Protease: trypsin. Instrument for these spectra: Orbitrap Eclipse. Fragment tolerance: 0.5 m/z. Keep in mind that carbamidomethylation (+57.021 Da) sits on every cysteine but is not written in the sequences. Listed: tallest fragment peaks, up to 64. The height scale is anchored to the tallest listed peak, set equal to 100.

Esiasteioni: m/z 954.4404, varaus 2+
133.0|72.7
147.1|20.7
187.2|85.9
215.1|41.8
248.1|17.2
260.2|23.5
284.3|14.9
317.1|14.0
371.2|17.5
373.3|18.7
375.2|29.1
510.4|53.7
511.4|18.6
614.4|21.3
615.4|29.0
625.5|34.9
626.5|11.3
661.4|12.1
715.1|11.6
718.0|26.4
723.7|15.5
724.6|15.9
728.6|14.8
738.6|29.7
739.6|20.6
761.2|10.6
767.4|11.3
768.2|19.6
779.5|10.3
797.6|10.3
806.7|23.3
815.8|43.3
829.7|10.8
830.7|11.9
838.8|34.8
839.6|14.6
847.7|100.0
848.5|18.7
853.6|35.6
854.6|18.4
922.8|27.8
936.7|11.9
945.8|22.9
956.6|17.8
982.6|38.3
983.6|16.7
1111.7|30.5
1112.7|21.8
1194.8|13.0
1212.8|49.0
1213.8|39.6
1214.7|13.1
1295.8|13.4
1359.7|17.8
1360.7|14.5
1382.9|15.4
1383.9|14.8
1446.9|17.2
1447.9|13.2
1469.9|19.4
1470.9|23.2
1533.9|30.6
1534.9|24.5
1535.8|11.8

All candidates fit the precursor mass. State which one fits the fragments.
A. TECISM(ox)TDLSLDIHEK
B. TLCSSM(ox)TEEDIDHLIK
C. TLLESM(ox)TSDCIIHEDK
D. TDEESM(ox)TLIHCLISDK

Candidate B. Matched b and y ion counts: 4 for A, 21 for B, 3 for C and 3 for D.

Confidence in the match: confident, 99%
Peak labels: 847.7 = y(14) 2+, 187.2 = a(2), 510.4 = y(4), 1212.8 = y(10), 215.1 = b(2), 1213.8 = y(10) isotope, 982.6 = y(8), 853.6 = y(7), 625.5 = y(5), 1533.9 = y(13), 1111.7 = y(9), 738.6 = y(6), 375.2 = b(3), 1534.9 = y(13) isotope, 260.2 = y(2), 945.8 = precursor-H2O 2+, 1112.7 = y(9) isotope, 147.1 = y(1), 373.3 = y(3), 511.4 = y(4) isotope, 854.6 = y(7) isotope, 1359.7 = y(11), 1446.9 = y(12), 983.6 = y(8) isotope, 1360.7 = y(11) isotope, 1447.9 = y(12) isotope, 1194.8 = y(10)-H2O, 626.5 = y(5) isotope, 767.4 = y(13) 2+, 797.6 = b(7), 779.5 = b(7)-H2O